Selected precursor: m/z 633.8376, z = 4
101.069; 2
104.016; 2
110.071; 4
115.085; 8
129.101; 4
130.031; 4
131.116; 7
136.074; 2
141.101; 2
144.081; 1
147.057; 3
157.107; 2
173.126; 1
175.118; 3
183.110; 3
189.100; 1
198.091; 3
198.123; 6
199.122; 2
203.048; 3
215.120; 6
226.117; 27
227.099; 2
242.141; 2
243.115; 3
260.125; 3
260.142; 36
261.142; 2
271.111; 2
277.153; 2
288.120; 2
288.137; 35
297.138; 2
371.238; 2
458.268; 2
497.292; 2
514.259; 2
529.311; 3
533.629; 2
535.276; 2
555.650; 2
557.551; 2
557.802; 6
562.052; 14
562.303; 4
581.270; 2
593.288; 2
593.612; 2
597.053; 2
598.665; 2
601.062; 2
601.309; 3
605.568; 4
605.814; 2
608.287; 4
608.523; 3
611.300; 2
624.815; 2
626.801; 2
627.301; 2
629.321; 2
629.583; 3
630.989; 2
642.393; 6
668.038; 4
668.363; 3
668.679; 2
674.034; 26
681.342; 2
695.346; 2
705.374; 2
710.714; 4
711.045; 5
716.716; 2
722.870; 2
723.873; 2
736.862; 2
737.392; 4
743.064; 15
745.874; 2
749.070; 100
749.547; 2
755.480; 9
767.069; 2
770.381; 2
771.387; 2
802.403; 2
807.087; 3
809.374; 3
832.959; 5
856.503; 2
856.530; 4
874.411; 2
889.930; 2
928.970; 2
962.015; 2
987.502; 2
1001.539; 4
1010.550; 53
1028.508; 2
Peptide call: IC[+71.0371]PQPEEHRIQHHTLLASPVR 0.90
Error: +1.3 ppm
Explained intensity: 67%
Cleavages seen: 16 of 20
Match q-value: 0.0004
Source protein: Alpha-2-macroglobulin (A2M, Q7SIH1)
Organism: Bos taurus
Observed mass: 2531.321 Da
Ions assigned:
m/z 175.118: y1 +R
m/z 371.238: y3 +PV
m/z 458.268: y4 +S
m/z 529.311: y5 +A
m/z 642.393: y6 +L
m/z 755.480: y7 +L
m/z 856.530: y8 +T
m/z 497.292: y9++ +H
m/z 555.650: y14+++
m/z 598.665: y15+++ +E
m/z 962.015: y16++ +E
m/z 1010.550: y17++ +P
m/z 674.034: y17+++
m/z 716.716: y18+++ +Q
m/z 749.070: y19+++ +P
m/z 562.052: y19++++
m/z 807.087: y20+++ +C[+71.0371]
m/z 605.568: y20++++
m/z 288.137: b2 +IC[+71.0371]
m/z 581.270: b9++
m/z 770.381: b12++ +IQH
m/z 593.288: b14+++ +HT
m/z 630.989: b15+++ +L
m/z 668.679: b16+++ +L
m/z 157.107: y1-H2O
m/z 1001.539: y17-H2O++
m/z 260.142: a2
m/z 629.583: precursor-NH3++++
m/z 198.123: internal PQ-CO
m/z 226.117: internal PQ
m/z 110.071: imm. H
m/z 562.303: y19++++ isotope
m/z 605.814: y20++++ isotope

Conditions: Sample origin: Homo sapiens. The study tests how three synthetic anti-amyloid peptides (KLVFF, RGKLVFFGR, RIIGL) change the secreted proteome of SH-SY5Y neuroblastoma cells differentiated with retinoic acid and BDNF as an in vitro Alzheimer's disease model. Culture media from undifferentiated cells, differentiated cells, and differentiated cells treated with each peptide at 100 µg/mL were analysed by shotgun proteomics, with three MS runs per sample. Recorded for this sample: strain: SH-SY5Y; material: culture medium (secretome); differentiation: retinoic acid and BDNF; dose: 100 µg/mL; medium: DMEM with 10% FBS; method: nanoLC ZenoTOF 7600 DDA. Proteins were subjected to digestion with trypsin. Precursors were fragmented using HCD.